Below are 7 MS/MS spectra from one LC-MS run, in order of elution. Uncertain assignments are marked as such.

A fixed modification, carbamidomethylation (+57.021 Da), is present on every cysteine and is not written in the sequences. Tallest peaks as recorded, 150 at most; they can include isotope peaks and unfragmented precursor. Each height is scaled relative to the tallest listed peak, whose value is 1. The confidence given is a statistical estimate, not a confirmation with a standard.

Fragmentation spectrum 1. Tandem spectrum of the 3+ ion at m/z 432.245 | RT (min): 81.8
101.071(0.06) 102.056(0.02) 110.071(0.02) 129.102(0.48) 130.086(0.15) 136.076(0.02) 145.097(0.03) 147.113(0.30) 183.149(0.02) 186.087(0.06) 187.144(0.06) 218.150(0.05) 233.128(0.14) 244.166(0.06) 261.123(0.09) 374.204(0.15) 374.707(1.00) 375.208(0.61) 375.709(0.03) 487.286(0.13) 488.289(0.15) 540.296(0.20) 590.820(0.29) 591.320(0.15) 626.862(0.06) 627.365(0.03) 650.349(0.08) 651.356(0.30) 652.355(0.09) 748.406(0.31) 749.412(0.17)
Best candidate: LTYRVDNTLAK picked at isotope +1 (99%)
Molecular formula: C57H96N16O18 | Explained intensity: 72%
Fragment matches:
374.71 → b6++
375.21 → b6++ isotope
129.10 → y1-H2O
748.41 → b6
147.11 → y1
590.82 → y10++
540.30 → y9++
749.41 → b6 isotope
591.32 → y10++ isotope
130.09 → y1-NH3
187.14 → a2
218.15 → y2
375.71 → b6++ 2nd isotope
136.08 → Imm-Y

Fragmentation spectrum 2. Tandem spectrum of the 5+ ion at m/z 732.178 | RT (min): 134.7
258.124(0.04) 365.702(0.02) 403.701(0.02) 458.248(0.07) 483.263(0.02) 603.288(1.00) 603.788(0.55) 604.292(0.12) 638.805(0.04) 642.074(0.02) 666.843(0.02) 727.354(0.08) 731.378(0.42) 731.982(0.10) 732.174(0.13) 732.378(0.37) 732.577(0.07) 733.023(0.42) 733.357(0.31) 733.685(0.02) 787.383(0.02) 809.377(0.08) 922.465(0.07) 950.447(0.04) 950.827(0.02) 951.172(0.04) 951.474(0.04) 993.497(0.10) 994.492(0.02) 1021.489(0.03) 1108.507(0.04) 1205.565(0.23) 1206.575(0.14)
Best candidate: HTKPNPMAGVQGGIVEKEAPLHASNVAIFNGETNK picked at isotope +1 (55%)
Fragment matches:
993.50 → y9
731.98 → p^5
809.38 → y7
922.47 → y8
638.81 → y12-NH3++
994.49 → y9 isotope
950.83 → y28+++
403.70 → b7++

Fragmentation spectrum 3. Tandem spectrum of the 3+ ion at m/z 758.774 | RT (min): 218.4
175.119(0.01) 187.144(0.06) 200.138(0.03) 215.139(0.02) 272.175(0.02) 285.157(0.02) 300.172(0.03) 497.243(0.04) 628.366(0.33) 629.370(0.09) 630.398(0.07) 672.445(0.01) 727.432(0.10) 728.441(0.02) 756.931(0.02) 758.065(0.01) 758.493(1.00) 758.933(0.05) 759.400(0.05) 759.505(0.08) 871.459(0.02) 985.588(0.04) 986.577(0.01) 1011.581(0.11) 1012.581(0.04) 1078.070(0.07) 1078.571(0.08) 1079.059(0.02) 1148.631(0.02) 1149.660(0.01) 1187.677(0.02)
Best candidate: AKFIIVAGNAYLGNLVPELAAK picked at isotope +2 (90%)
Molecular formula: C107H174N26O28 | Explained intensity: 32%
Fragment matches:
628.37 → y6
1011.58 → y10
727.43 → y7
629.37 → y6 isotope
1012.58 → y10 isotope
985.59 → b10
200.14 → b2
728.44 → y7 isotope
1148.63 → b11
285.16 → internal-LGN
672.45 → b6

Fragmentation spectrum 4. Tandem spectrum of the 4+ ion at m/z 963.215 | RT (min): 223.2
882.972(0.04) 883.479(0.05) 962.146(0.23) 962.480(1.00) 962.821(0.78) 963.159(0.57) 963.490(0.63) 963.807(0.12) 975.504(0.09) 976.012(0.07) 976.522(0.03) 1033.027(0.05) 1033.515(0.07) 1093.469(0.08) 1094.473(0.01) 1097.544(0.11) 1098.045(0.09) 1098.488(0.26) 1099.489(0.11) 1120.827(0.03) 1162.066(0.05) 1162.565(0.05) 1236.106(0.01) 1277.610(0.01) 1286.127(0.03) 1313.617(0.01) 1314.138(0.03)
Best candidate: KSDDSLFDANIATFEEDGGAYNQADAAGFIKLNALR picked at isotope +2 (60%)
Fragment matches:
1097.54 → y21++
1098.05 → y21++ isotope
975.50 → y19++
1093.47 → b10
976.01 → y19++ isotope
1162.57 → y22++ isotope
1033.03 → y20++
883.48 → y16++ isotope
1162.07 → y22++
882.97 → y16++
1286.13 → y24++
976.52 → y19++ 2nd isotope
1277.61 → b12
1094.47 → b10 isotope

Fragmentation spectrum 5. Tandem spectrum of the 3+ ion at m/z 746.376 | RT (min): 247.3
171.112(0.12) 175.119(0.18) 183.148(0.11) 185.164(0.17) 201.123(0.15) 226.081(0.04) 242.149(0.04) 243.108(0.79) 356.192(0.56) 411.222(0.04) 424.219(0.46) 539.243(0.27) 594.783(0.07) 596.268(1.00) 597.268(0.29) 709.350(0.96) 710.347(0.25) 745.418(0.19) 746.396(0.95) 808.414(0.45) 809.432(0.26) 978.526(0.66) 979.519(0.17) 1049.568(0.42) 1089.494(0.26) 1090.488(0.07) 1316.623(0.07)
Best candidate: NQLLGSMTDEVAGLVLGN(+0.98)NYK (90%); alternatively NQLLGSMTDEVAGLVLGNN(+0.98)YK (10%)
Too few site-determining ions to place the modification firmly.
Molecular formula: C96H157N25O34S | Explained intensity: 75%
Fragment matches (top candidate):
596.27 → y5
709.35 → y6
243.11 → b2
978.53 → y9
356.19 → b3
424.22 → y3
808.41 → y7
1049.57 → y10
597.27 → y5 isotope
539.24 → y4
1089.49 → b10
710.35 → y6 isotope
171.11 → internal-LG
1090.49 → b10 isotope
1316.62 → b13
226.08 → b2-NH3
242.15 → internal-QL

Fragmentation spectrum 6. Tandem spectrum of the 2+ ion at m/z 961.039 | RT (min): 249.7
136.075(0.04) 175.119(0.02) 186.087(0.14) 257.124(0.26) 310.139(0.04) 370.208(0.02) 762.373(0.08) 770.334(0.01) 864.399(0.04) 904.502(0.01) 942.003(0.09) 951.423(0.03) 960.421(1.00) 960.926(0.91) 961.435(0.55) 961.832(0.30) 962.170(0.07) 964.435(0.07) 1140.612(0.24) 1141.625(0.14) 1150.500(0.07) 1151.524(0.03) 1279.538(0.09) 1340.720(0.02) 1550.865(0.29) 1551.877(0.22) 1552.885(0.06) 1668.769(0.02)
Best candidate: NAALPLSLPGQWVGEVLR picked at isotope +1 (90%)
Molecular formula: C88H142N24O24 | Explained intensity: 29%
Fragment matches:
1550.87 → y14
257.12 → b3
1140.61 → y10
1551.88 → y14 isotope
186.09 → b2
1141.63 → y10 isotope
1552.89 → y14 2nd isotope
175.12 → y1
370.21 → b4
1340.72 → y12

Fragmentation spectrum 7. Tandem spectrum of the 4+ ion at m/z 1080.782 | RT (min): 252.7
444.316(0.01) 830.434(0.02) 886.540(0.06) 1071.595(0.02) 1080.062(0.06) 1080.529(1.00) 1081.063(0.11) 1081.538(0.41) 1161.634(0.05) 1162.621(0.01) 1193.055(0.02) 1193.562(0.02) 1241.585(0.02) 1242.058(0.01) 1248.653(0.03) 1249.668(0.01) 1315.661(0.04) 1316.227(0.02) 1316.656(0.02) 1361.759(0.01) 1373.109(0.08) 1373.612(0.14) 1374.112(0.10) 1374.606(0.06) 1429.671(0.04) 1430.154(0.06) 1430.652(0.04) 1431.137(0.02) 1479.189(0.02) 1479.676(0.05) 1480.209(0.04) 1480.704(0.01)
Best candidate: GQALSREDMQFLTWEHPMVQGGMDLVLSGSMGNTAVALIK picked at isotope +2 (60%)
Fragment matches:
1373.61 → b24++ isotope
1374.11 → b24++ 2nd isotope
1373.11 → b24++
886.54 → y9
1374.61 → b24++ 3rd isotope
1161.63 → y12
1429.67 → b25++
1248.65 → y13
1241.59 → b22-NH3++
1479.19 → b26++
1193.06 → b20++
1193.56 → b20++ isotope
444.32 → y4
1361.76 → y14

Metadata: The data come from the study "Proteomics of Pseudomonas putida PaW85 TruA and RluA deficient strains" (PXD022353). Organism of origin: Pseudomonas putida KT2440. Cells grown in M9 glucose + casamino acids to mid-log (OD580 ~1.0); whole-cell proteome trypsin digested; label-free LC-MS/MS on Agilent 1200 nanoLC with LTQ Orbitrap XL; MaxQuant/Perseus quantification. Sample details: strain: PaW85 (KT2440 isogenic); material: whole cells; genotype: truA deletion; medium: M9 glucose + casamino acids; time: mid-log phase. Protease for the digest: trypsin. Recorded on LTQ Orbitrap XL.